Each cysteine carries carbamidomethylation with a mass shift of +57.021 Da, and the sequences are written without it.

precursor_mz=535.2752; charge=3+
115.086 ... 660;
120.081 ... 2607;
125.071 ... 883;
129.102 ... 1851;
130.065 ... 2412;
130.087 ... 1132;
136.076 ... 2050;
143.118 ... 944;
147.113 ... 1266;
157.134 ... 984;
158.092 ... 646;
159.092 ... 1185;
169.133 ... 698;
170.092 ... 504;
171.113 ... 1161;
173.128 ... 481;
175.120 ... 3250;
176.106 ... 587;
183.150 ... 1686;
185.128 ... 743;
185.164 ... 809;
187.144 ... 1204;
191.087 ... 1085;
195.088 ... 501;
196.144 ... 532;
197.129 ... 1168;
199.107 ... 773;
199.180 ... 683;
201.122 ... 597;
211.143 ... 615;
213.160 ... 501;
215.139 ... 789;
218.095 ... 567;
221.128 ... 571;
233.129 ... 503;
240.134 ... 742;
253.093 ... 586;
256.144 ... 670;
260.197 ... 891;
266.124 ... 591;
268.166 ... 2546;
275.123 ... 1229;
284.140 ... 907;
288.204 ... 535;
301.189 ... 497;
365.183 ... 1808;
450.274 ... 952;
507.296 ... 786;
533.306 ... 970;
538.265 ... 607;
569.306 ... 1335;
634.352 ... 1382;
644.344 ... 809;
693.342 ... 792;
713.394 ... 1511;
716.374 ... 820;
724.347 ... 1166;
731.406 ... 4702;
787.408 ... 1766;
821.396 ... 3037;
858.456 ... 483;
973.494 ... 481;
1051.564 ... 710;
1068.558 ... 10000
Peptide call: NMNASLELPTATSVR
Reliability: 0.90
Alternatives: none in contention
Mods: none
Chemical formula: C66H114N20O24S
Monoisotopic mass: 1602.8036 Da
Error: +0.1 ppm
Explained intensity: 16%
Bond coverage: 4 of 14
Source protein: Multifunctional 2-oxoglutarate metabolism enzyme (kgd, A0ABY3YYC2)
Residues: 177-191
Order not fixed by the main ion series: N1-L8, A11-V14
Fragment matches: y1-NH3+ 158.09, y1+ 175.12, a2+ 218.10, y5+ 533.31, y6+ 634.35, y7-H2O+ 713.39, y7+ 731.41

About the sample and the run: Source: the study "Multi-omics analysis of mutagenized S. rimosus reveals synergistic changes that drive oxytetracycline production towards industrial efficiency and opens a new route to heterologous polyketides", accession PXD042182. The biological material was derived from Streptomyces rimosus subsp. rimosus. Sample details: material: cells. The sample was digested using trypsin. Mass spectrometer: Q Exactive HF. Fragment m/z values are singly charged equivalents where a charge could be assigned, and as recorded otherwise.